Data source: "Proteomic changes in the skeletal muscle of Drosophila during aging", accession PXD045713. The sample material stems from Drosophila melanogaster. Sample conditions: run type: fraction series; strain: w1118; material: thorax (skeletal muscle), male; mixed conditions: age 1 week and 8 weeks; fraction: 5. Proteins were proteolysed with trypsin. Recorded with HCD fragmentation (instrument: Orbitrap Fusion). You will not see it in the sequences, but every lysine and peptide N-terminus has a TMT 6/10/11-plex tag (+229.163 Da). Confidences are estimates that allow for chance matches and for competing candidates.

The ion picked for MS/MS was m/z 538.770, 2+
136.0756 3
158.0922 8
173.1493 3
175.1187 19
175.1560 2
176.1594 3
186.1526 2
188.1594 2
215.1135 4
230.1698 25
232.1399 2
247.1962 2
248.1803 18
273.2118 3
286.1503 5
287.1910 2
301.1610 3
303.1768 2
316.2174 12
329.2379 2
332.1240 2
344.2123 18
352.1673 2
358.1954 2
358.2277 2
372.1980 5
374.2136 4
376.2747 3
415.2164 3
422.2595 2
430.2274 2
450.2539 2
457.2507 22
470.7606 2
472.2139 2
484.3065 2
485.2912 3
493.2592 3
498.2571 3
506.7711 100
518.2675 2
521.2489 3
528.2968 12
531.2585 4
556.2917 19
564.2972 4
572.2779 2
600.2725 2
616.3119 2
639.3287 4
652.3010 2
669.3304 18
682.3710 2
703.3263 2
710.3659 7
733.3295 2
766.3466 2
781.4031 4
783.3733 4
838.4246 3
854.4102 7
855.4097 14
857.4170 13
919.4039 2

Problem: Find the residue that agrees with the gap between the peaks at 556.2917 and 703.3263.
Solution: For a gap of 147.0346, the match is methionine (M) with oxidation, with residue mass 147.0354.

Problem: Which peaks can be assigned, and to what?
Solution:
y1	175.1187
y2	232.1399
y3	303.1768
y4	374.2136
y5	521.2489
y7	733.3295
b1	344.2123
b3	556.2917
b4	703.3263
y1-NH3	158.0922
y2-NH3	215.1135
y3-NH3	286.1503
y5-CH4SO	457.2507
y6-CH4SO	572.2779
y7-CH4SO	669.3304
b4-CH4SO	639.3287
b5-CH4SO	710.3659
b6-CH4SO	781.4031
b7-CH4SO	838.4246
a1	316.2174
a3	528.2968
prec-CH4SO++	506.7711
intact tag	230.1698

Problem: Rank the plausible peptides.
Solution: NPDM[+15.9949]AAGR - confident, 99%